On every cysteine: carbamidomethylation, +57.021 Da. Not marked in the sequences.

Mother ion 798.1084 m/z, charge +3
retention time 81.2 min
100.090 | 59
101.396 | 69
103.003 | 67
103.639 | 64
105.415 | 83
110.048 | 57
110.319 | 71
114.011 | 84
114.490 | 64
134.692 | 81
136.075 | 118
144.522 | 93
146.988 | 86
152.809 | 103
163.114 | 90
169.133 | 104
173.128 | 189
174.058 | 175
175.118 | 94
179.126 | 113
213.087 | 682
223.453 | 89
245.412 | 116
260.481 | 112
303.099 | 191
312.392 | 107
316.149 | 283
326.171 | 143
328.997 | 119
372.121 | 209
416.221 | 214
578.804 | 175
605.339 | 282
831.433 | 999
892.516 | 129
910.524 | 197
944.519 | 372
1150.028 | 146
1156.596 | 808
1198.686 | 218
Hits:
1. SLDLTGPLLLGGVPDLPESFPVR (fairly confident)
Precursor mass error: -0.7 ppm
Backbone bonds with an ion: 7 of 22
Source protein: Cadherin EGF LAG seven-pass G-type receptor 2 (CELSR2, Q9HCU4)
Protein positions: 1516-1538
Ion assignments:
  175.12 y1
  605.34 y5
  831.43 y7
  416.22 y7^2
  944.52 y8
  1156.60 y10
  578.80 y10^2
  316.15 b3
  910.52 b9
  892.52 b9-H2O
  173.13 a2
  213.09 internal-PD
  326.17 internal-PDL

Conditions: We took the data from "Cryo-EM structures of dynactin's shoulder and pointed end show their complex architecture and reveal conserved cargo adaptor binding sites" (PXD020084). Sampled organism(s): Homo sapiens. Experimental condition: run type: fraction series; material: purified dynactin complex from brain; treatment: BS3 crosslinking; dose: 1.5 mM BS3; time: 2 hours crosslinking at 4 °C; extract: peptide size exclusion crosslink enrichment; fraction: SEC fraction 10. The sample was digested using trypsin. Run on Orbitrap Fusion Lumos.